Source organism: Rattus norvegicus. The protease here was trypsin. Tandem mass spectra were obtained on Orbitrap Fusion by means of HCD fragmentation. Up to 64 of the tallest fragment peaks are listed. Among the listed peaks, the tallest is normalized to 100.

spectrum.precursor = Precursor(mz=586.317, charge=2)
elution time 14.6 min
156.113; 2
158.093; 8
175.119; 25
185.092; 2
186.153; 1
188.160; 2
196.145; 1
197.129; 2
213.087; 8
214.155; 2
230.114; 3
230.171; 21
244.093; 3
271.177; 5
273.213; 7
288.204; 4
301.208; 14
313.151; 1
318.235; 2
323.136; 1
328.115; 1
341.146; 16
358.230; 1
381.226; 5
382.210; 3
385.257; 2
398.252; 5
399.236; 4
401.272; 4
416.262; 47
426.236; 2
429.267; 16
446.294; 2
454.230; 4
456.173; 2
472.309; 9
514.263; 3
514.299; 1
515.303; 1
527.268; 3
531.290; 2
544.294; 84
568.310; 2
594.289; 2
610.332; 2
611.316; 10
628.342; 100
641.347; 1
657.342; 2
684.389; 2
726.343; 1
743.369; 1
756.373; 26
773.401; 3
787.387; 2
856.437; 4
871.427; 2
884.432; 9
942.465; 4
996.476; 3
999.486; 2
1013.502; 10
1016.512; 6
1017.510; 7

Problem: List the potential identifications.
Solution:
#1 [+229.1629]-AQDPDQLR: 99%

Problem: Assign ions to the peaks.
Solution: 158.093 y1-NH3, 175.119 y1, 185.092 int. DP-CO, 213.087 int. DP, 230.171 tag ion, 244.093 int. QD, 271.177 y2-NH3, 273.213 a1, 288.204 y2, 301.208 b1, 328.115 int. DPD, 341.146 int. QDP, 398.252 y3-H2O, 399.236 y3-NH3, 401.272 a2, 416.262 y3, 429.267 b2, 454.230 int. PDQL, 456.173 int. QDPD, 514.263 y4-NH3, 527.268 b3-NH3, 531.290 y4, 544.294 b3, 610.332 y5-H2O, 611.316 y5-NH3, 628.342 y5, 641.347 b4, 726.343 y6-NH3, 743.369 y6, 756.373 b5, 856.437 a6, 871.427 y7, 884.432 b6

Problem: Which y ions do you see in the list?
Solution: y1, y2, y3, y4, y5, y6 and y7.

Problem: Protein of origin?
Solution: Dipeptidyl peptidase 3 (Dpp3, O55096), residues 69 to 76; number of other genes with the same peptide: 1.

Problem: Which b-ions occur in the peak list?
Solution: b1, b2, b3, b4, b5 and b6.